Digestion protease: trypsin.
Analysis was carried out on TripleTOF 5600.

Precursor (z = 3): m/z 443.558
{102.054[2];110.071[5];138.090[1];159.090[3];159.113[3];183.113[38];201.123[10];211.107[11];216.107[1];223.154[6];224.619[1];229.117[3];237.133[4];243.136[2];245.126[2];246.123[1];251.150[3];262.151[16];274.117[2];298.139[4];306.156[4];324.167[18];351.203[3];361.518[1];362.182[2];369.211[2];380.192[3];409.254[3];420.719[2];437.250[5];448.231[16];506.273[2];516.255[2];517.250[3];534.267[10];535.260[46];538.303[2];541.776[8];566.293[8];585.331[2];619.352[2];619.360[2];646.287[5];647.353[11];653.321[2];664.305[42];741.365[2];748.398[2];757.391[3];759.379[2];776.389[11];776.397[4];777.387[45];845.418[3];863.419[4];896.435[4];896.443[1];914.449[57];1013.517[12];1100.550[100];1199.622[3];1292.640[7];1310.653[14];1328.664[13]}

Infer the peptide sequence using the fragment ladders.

The uncharged mass of the precursor at m/z 443.558 (3+) is 1327.652 Da.

y fragments, read from the C-terminus, starting with one water and one proton (19.018):
y2 262.151: +243.133 = possibly D + K, or R + S (order not shown)
y3 448.231: +186.080 = W
y4 535.260: +87.029 = S
y5 664.305: +129.045 = E
y6 777.387: +113.082 = L/I
y7 914.449: +137.062 = H
y8 1013.517: +99.068 = V
y9 1100.550: +87.033 = S
y10 1199.622: +99.072 = V
Gap from the last y ion to MH+: 129.04 = E

So far the sequence reads EVSVHLESW[243.133 Da], with masses in place of the unread parts. Each L may be isoleucine.

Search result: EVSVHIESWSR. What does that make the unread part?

The gap of 243.133 is SR, calculated 243.133.
The whole peptide comes to 1327.652 Da, against 1327.652 measured.

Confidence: 99%
Matched peaks: a1 at 102.054 | H immonium at 110.071 | W immonium at 159.090 | a2 at 201.123 | b2-H2O at 211.107 | y3-NH3^2+ at 216.107 | int(HI-CO) at 223.154 | y3^2+ at 224.619 | b2 at 229.117 | int(VH) at 237.133 | int(IE) at 243.136 | y2-NH3 at 245.126 | int(SW-CO) at 246.123 | int(HI) at 251.150 | y2 at 262.151 | int(SW) at 274.117 | b3-H2O at 298.139 | int(SVH-H2O) at 306.156 | int(SVH) at 324.167 | y6-H2O^2+ at 380.192 | int(SVHI) at 437.250 | y3 at 448.231 | y4-H2O at 517.250 | b9^2+ at 534.267 | y4 at 535.260 | y9-H2O^2+ at 541.776 | b6-H2O at 647.353 | y5 at 664.305 | y6-H2O at 759.379 | b7-H2O at 776.397 | y6 at 777.387 | b8-H2O at 863.419 | y7-H2O at 896.435 | y7 at 914.449 | y8 at 1013.517 | y9 at 1100.550 | y10 at 1199.622 | parent at 1328.664